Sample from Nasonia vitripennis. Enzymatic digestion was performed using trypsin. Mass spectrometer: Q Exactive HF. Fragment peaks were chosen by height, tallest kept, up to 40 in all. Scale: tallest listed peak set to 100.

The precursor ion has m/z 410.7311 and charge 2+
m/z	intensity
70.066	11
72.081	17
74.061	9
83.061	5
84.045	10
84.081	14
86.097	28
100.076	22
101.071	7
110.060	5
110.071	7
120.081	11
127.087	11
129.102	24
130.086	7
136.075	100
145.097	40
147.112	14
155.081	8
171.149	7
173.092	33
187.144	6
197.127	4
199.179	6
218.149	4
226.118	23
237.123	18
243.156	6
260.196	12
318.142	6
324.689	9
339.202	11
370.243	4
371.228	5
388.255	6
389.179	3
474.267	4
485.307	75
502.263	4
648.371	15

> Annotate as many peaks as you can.
147.112 y1, 260.196 y2, 388.255 y3, 485.307 y4, 243.156 y4^2, 648.371 y5, 324.689 y5^2, 173.092 b2, 129.102 y1-H2O, 130.086 y1-NH3, 370.243 y3-H2O, 371.228 y3-NH3, 155.081 b2-H2O, 318.142 b3-H2O, 145.097 a2, 226.118 int(PQ), 339.202 int(PQL), 389.179 int(YPQ), 502.263 int(YPQL), 70.066 imm P, 74.061 imm T, 84.045 imm Q-NH3, 84.081 imm K-NH3, 86.097 imm L/I, 101.071 imm Q, 136.075 imm Y

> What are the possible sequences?
ATYPQLK 99%